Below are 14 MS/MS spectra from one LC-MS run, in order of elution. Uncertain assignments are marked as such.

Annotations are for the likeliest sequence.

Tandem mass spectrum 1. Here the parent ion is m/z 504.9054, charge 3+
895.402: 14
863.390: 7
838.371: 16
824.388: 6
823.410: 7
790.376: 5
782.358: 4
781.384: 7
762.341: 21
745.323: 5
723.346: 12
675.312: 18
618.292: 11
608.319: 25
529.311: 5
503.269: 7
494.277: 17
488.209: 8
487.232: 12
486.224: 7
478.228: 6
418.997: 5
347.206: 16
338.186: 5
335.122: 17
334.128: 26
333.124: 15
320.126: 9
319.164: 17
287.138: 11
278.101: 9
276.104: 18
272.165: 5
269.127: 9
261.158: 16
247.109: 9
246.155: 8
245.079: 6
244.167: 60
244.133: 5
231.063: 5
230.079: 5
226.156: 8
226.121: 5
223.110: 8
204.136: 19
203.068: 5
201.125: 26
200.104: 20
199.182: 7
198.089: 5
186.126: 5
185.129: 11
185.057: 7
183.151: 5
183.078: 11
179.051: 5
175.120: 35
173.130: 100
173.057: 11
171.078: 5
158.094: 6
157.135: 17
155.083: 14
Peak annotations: a2 173.130, y2-H2O 186.126, b2 201.125, y2 204.136, a3 244.167, int. AQS-H2O 269.127, b3 272.165, int. AQS 287.138, y3 319.164, y6 618.292, y7 675.312, y8-NH3 745.323, y8 762.341, y9 863.390
Putative peptide: SIAQSYTSGNGQN(+0.98)GK
Posterior probability: 80%
Next best: SIAQSYTSGN(+0.98)GQNGK (prob. 15%)
Positional isomers that this scan does not fully resolve.

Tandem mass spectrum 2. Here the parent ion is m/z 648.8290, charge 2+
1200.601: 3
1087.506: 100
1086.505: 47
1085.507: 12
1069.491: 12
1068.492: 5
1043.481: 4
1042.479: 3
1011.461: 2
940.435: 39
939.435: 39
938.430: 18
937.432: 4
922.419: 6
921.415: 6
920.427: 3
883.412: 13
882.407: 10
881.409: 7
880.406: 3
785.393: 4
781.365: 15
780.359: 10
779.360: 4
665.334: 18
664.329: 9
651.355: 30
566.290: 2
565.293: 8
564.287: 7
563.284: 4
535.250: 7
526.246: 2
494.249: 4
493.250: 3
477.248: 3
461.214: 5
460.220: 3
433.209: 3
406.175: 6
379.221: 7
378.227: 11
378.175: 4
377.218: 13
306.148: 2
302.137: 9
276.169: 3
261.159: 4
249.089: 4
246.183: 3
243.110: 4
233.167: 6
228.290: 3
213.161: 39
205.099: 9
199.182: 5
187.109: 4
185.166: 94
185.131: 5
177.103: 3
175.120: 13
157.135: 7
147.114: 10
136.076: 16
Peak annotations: y1 175.120, a2 185.166, b2 213.161, y2 276.169, int. FGT 306.148, y3 377.218, y9-H2O^2 460.220, y5 563.284, y6 664.329, y7 779.360, y8 880.406, y9 937.432
Putative peptide: VIFGTN(+0.98)TADTTR
Posterior probability: 99%
Bonds covered: 9 of 11; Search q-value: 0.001

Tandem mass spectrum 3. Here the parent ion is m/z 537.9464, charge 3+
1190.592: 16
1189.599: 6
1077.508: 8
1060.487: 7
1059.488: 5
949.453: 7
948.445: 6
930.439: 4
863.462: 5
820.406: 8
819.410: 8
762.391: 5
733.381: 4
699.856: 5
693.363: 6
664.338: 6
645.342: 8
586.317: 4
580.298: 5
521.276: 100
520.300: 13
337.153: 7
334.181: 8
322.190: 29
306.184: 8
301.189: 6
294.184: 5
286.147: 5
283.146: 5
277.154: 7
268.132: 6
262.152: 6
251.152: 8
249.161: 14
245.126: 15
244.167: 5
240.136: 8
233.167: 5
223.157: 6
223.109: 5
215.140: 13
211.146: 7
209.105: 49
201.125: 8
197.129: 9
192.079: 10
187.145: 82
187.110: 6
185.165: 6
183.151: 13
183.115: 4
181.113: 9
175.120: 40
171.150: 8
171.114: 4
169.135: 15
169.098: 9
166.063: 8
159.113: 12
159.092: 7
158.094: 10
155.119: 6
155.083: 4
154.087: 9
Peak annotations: y3^2 183.115, a2 187.145, b2-H2O 197.129, b2 215.140, y2-NH3 277.154, y2 294.184, int. LAH 322.190, y8 762.391, y9 819.410, y9 isotope 820.406, y10-H2O 930.439, y10 948.445, y10 isotope 949.453, y11-NH3 1059.488, y12 1189.599
Putative peptide: TLAHLQEGPS(-18.01)SGSAFK
Posterior probability: 10%
Next best: TLAHLQEGPSS(-18.01)GSAFK (prob. 10%); TLAHLQEGPSSGS(-18.01)AFK (prob. 10%)
Positional isomers that this scan does not fully resolve.

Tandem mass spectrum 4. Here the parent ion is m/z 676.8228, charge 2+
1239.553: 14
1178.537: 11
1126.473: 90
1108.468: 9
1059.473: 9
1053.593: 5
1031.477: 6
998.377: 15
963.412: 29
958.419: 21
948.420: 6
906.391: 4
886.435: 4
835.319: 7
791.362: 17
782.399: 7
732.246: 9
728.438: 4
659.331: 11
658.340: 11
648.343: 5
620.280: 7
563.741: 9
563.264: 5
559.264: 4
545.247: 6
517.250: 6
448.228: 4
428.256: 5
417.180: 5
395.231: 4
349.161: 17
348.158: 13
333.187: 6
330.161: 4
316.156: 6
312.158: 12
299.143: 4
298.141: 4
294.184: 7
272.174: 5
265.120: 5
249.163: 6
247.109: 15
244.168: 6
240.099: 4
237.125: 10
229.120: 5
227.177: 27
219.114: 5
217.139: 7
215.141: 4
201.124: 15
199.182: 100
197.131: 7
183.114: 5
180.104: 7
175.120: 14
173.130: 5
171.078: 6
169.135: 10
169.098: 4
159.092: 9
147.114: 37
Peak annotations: y1 147.114, a2 199.182, b2 227.177, y2 294.184, y3 395.231, y10^2 563.741, y11^2 620.280, y7 791.362, y8 906.391, b9 958.419, y9 963.412, a10 1031.477, b10 1059.473, y10-H2O 1108.468, y10 1126.473, y11 1239.553
Putative peptide: IIYGDSTADTFK and a sodium ion in place of a proton (+21.982 Da), position not fixed by the fragments
Posterior probability: 90%

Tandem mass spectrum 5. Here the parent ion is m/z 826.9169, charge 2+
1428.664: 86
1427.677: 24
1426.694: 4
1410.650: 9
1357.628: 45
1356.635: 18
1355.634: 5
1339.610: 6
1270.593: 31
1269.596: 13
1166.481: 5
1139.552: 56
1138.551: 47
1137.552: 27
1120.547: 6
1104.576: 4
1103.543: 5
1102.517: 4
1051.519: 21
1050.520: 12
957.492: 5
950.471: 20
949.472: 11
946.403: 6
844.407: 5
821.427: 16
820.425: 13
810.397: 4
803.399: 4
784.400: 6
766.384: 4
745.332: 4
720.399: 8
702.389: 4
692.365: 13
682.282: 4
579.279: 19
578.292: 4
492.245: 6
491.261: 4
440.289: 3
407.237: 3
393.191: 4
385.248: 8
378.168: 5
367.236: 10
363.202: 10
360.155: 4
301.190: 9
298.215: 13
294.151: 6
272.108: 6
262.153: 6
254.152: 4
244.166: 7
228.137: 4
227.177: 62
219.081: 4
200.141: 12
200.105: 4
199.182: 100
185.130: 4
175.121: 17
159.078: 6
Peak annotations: y1 175.121, a2 199.182, b2 227.177, y2 262.153, b3 298.215, y3 363.202, b4-H2O 367.236, b4 385.248, y4 492.245, y5 579.279, y6 692.365, y7-NH3 803.399, y7 820.425, y8 949.472, y9 1050.520, y10 1137.552, y12 1355.634
Putative peptide: LIASMSTEQLSQ(+0.98)TSR
Posterior probability: 98%
Bonds covered: 13 of 14; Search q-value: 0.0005

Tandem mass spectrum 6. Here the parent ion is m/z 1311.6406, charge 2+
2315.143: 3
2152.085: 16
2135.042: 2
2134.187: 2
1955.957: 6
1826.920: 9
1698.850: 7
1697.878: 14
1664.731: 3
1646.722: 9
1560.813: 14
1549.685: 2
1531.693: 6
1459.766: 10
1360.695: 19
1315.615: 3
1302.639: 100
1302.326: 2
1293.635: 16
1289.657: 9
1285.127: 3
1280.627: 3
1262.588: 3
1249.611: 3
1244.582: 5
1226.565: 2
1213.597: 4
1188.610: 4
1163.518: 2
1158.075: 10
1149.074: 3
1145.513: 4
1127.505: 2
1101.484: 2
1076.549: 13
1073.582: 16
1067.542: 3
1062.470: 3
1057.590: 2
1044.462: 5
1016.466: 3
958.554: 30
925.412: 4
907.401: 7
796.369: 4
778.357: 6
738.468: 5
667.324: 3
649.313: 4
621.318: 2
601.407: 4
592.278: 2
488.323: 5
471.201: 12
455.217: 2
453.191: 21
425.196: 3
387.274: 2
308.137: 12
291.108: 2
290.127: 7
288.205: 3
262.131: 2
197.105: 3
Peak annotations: y2 288.205, b2-H2O 290.127, b2-NH3 291.108, b2 308.137, y3 387.274, b3-H2O 453.191, int. PVEE 455.217, b3 471.201, y4 488.323, int. PVEEH 592.278, y5 601.407, b5-H2O 649.313, b5 667.324, y6 738.468, b6-H2O 778.357, b6 796.369, b7-H2O 907.401, b7 925.412, y8 958.554, b8-H2O 1044.462, b8 1062.470, y19-H2O^2 1067.542, y9 1073.582, y19^2 1076.549, b9-H2O 1145.513, y20-H2O^2 1149.074, y20^2 1158.075, b9 1163.518, y10 1188.610, y21-NH3^2 1213.597, b10-H2O 1244.582, b10 1262.588, y11 1289.657, prec-H2O^2 1302.639, b11-H2O 1315.615, y12 1360.695, y13 1459.766, b13-H2O 1531.693, y14 1560.813, b14-H2O 1646.722, b14 1664.731, y15 1697.878, y16 1826.920, y17 1955.957, y19-NH3 2135.042, y19 2152.085, y20 2315.143
Putative peptide: (+42.01)-HQYPVEEHTVATDDGYHLTVLR
Posterior probability: 85%
Bonds covered: 17 of 21; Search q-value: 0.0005

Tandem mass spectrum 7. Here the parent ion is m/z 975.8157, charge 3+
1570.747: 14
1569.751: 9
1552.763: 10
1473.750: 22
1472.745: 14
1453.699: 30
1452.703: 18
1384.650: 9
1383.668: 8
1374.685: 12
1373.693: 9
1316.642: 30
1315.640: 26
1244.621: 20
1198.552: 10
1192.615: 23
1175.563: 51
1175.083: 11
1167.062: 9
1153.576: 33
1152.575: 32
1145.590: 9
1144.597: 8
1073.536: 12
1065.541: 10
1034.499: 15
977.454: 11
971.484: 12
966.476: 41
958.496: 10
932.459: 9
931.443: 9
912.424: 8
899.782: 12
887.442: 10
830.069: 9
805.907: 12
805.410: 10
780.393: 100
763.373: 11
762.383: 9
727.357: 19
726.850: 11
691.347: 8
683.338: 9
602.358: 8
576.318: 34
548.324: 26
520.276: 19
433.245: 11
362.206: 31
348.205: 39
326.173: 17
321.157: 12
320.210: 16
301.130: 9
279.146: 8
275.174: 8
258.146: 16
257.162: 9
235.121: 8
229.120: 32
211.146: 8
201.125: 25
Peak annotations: a2 201.125, int. PL 211.146, b2 229.120, int. HP 235.121, y2-H2O 257.162, y2-NH3 258.146, y2 275.174, int. HY 301.130, b3 326.173, int. PLH 348.205, y3 362.206, y4 433.245, y5 520.276, a5 548.324, b5 576.318, y6 683.338, y12^2 726.850, y12^2 isotope 727.357, y7-H2O 762.383, y7-NH3 763.373, y7 780.393, b14^2 805.907, b15^2 887.442, y23^3 899.782, y8 966.476, b17-H2O^2 971.484, y9 1065.541, b18^2 1073.536, y10 1152.575, y10 isotope 1153.576, y20-NH3^2 1167.062, y20^2 1175.563, y11 1315.640, y11 isotope 1316.642, y12 1452.703, y12 isotope 1453.699, b13 1473.750
Putative peptide: VEPLHPDQDQ(+0.98)TLVHYSVWPYSASQK
Posterior probability: 40%
Next best: VEPLHPDQ(+0.98)DQTLVHYSVWPYSASQK (prob. 30%); VEPLHPDQDQTLVHYSVWPYSASQK as its M+1 isotope (prob. 15%)

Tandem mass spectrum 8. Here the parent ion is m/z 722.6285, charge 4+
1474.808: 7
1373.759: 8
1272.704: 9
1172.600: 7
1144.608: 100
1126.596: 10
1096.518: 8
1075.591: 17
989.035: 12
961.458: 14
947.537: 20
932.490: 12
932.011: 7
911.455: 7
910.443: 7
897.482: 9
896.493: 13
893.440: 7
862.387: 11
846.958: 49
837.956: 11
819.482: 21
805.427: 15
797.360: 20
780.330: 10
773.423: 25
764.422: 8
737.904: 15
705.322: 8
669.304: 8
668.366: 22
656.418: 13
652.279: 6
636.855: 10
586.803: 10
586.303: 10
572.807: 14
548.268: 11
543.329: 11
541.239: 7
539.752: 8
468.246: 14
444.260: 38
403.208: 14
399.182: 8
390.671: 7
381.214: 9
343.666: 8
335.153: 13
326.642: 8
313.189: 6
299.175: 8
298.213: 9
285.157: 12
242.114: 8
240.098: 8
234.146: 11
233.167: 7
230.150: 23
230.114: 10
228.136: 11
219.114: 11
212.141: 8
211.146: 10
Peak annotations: int. TK-H2O 212.141, int. FA 219.114, int. TQ 230.114, int. TK 230.150, y2 234.146, b3-H2O 242.114, y3 381.214, y4 468.246, b6-H2O 541.239, y10^2 572.807, y11^2 636.855, y6 668.366, b7-H2O 669.304, y13^2 737.904, y14-H2O^2 764.422, y14^2 773.423, b8-H2O 797.360, y7 805.427, y15-H2O^2 837.956, y15^2 846.958, y16^2 896.493, b9-H2O 910.443, y17^2 932.011, b11 1096.518, y10-H2O 1126.596, y10 1144.608, y11 1272.704, y12 1373.759, y13 1474.808
Putative peptide: SATQGNQQIN(-17.03)AVFATTKPEIHSLSFSK
Posterior probability: 10%
Next best: SATQGNQQ(-17.03)INAVFATTKPEIHSLSFSK (prob. 10%); SATQGNQ(-17.03)QINAVFATTKPEIHSLSFSK (prob. 10%)
Positional isomers that this scan does not fully resolve.

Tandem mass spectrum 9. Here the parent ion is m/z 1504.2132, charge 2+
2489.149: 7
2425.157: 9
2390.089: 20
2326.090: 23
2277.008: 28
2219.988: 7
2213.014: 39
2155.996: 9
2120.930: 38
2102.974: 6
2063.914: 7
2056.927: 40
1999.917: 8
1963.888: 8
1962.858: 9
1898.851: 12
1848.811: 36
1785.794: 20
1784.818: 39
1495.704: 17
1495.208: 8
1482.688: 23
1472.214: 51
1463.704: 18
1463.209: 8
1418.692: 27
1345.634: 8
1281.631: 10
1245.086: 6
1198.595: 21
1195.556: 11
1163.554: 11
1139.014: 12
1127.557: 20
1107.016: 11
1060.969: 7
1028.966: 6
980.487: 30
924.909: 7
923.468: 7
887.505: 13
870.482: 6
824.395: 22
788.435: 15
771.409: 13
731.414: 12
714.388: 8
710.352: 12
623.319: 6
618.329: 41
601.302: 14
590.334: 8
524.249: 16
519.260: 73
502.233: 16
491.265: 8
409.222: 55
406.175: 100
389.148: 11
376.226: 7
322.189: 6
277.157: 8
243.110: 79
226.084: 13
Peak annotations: b2-NH3 226.084, b2 243.110, int. YL 277.157, y2 322.189, int. YLV 376.226, b3-NH3 389.148, b3 406.175, y3 409.222, a4 491.265, b4-NH3 502.233, b4 519.260, y4 524.249, a5 590.334, b5-NH3 601.302, b5 618.329, y5 623.319, y6 710.352, b6-NH3 714.388, b6 731.414, b7-NH3 771.409, b7 788.435, y7 824.395, b8-NH3 870.482, b8 887.505, y8 923.468, y17^2 924.909, y9 980.487, y20-CH4SO^2 1028.966, y20^2 1060.969, y22-CH4SO^2 1107.016, y10 1127.557, y22^2 1139.014, y23-CH4SO^2 1163.554, y23^2 1195.556, y11 1198.595, y24^2 1245.086, y12-CH4SO 1281.631, y12 1345.634, y13-CH4SO 1418.692, prec-CH4SO^2 1472.214, y13 1482.688, prec-H2O^2 1495.208, prec-NH3^2 1495.704, y17-CH4SO 1784.818, y17 1848.811, y18-CH4SO 1898.851, y18 1962.858, y20-CH4SO 2056.927, y19 2063.914, y20 2120.930, y21-CH4SO 2155.996, y22-CH4SO 2213.014, y21 2219.988, y22 2277.008, y23-CH4SO 2326.090, y23 2390.089, y24-CH4SO 2425.157, y24 2489.149
Putative peptide: NQYLVLGVGTNPN(-17.03)GDHM(+15.99)AFGVNSVDSFR
Posterior probability: 70%

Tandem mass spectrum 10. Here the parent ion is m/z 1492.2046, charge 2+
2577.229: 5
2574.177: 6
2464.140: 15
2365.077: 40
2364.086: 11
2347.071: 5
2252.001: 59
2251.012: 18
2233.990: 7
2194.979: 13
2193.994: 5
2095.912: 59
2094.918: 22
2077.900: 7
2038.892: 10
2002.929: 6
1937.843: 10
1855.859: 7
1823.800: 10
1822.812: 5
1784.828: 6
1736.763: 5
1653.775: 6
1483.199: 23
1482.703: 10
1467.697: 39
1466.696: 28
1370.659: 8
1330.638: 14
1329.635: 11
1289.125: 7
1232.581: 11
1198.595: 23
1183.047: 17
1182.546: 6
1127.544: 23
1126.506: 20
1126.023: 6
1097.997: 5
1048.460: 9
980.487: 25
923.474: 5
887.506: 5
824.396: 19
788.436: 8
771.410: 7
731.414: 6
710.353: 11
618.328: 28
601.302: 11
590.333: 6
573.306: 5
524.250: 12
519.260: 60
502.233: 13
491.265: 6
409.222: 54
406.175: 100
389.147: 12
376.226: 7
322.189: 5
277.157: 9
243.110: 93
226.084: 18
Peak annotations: y2 322.189, int. YLV 376.226, y3 409.222, y4 524.250, y6 710.353, y7 824.396, y9 980.487, y11 1198.595, y12 1329.635, y12 isotope 1330.638, y13 1466.696, y13 isotope 1467.697
Putative peptide: QYLVLGVGTNWNGDHMAFGVNSVDSFR
Posterior probability: 90%
Bonds covered: 9 of 26; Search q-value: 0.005; Peptide ends: one end was not made by the enzyme

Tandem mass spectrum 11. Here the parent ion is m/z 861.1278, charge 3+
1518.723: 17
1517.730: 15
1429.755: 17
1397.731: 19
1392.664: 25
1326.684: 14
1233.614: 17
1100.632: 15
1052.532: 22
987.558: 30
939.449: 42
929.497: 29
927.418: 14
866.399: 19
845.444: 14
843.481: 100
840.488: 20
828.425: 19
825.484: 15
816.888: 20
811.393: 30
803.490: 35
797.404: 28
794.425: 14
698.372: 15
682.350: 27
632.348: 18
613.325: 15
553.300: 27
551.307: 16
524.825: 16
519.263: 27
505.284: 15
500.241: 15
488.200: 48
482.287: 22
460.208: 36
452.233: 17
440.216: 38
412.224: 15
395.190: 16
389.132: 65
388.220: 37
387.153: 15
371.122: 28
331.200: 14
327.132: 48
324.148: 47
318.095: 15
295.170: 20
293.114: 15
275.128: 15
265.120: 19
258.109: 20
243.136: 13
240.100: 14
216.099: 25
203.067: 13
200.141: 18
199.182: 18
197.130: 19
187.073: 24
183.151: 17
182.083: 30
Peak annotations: y3 331.200, y4 388.220, y5 519.263, y6 632.348, y8-H2O 929.497, y13 1392.664
Putative peptide: KPVALLM(+15.99)HGLLGSADDW(+15.99)LLMGPSK
Posterior probability: 30%

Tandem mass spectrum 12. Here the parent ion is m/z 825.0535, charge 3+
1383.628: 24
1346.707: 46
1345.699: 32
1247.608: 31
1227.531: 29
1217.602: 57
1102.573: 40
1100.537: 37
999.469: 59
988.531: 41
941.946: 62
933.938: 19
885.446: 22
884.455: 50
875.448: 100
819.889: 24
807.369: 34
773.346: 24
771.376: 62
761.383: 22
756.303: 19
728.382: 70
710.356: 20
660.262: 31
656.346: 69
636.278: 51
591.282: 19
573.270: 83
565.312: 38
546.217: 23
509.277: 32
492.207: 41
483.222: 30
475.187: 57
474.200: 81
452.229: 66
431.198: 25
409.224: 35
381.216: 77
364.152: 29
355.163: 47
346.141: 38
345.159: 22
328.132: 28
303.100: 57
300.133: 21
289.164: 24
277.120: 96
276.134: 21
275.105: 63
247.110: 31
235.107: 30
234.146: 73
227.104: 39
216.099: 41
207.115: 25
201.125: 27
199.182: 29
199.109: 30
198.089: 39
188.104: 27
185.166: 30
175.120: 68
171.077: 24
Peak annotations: a2 188.104, b2-H2O 198.089, b2 216.099, y2 234.146, b3-H2O 345.159, b3-NH3 346.141, int. PEQ 355.163, int. SFE 364.152, y3 381.216, b4-H2O 474.200, b4-NH3 475.187, int. PEQQ 483.222, b4 492.207, y4 509.277, b5-H2O 573.270, b5 591.282, int. PEQQH(+15.99) 636.278, y5 656.346, y6 771.376, y13-H2O^2 819.889, y7 884.455, y15^2 941.946, y8 999.469, y9 1100.537, y10 1247.608, y11-NH3 1383.628
Putative peptide: QSFEVPEQQH(+15.99)FTDLDFQFSK
Posterior probability: 50%
Next best: QSFEVP(+15.99)EQQHFTDLDFQFSK (prob. 20%)
Positional isomers that this scan does not fully resolve.

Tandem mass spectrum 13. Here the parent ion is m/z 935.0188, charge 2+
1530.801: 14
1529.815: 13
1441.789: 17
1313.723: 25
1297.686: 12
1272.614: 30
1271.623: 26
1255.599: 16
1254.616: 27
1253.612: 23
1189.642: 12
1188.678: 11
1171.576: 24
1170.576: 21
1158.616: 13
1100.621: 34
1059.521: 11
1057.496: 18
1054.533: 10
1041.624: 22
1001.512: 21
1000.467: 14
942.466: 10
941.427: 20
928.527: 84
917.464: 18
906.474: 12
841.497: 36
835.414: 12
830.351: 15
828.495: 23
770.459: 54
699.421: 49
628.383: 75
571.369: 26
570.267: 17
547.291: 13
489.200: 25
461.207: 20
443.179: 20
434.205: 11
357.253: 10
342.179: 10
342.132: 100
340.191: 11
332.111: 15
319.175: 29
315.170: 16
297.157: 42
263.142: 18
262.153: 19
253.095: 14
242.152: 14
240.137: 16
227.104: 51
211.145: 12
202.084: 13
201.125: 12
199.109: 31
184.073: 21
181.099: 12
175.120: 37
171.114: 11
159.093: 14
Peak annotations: y1 175.120, b2-H2O 184.073, b2 202.084, y2 262.153, b3-H2O 297.157, b3 315.170, y3 319.175, y4 434.205, y5 547.291, y10 1100.621, y12 1313.723, y13 1441.789
Putative peptide: (+57.02)-GSIIQNVVNNLIIDGSR
Posterior probability: 75%

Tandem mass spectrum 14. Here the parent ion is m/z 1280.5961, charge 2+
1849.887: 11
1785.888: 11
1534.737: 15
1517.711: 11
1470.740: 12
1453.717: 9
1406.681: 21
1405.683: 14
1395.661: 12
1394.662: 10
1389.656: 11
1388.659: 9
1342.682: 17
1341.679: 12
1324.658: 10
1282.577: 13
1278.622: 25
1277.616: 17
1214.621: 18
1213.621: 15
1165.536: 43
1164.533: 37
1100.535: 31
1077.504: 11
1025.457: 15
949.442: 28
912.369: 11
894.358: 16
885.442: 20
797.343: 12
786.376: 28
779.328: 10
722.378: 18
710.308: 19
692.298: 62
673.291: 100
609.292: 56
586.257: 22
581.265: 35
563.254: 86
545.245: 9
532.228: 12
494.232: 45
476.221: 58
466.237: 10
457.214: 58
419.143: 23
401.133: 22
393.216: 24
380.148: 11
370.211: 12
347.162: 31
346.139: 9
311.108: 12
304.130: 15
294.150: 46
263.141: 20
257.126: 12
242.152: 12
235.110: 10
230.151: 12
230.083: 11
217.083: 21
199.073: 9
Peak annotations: y2-CH4SO 230.151, y2 294.150, int. SEY 380.148, y3-CH4SO 393.216, int. SESD 419.143, y3 457.214, y4 586.257, y5-CH4SO 609.292, y5 673.291, y6-CH4SO 722.378, y6 786.376, y7-CH4SO 885.442, y7 949.442, y8 1077.504, y9-CH4SO 1100.535, y9 1164.533, y9 isotope 1165.536, y10-CH4SO 1213.621, y10-CH4SO isotope 1214.621, y10 1277.616, y10 isotope 1278.622, y11-CH4SO 1341.679, y11-CH4SO isotope 1342.682, y11-NH3 1388.659, y11-NH3 isotope 1389.656, y11 1405.683, y11 isotope 1406.681, y12-NH3 1517.711, y12 1534.737, y15 1849.887
Putative peptide: LFSFSESDLQ(+0.98)QLSQYISEYM(+15.99)K
Posterior probability: 60%
Next best: LFSFSESDLQQ(+0.98)LSQYISEYM(+15.99)K (prob. 35%)
Positional isomers that this scan does not fully resolve.

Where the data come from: Source species: Bombyx mori. Conditions of this sample: material: whole animal; time: egg, freshly laid (white); stage: egg. The protease used was trypsin. The peptide ions were fragmented by HCD; the mass spectrometer was Orbitrap Exploris 480.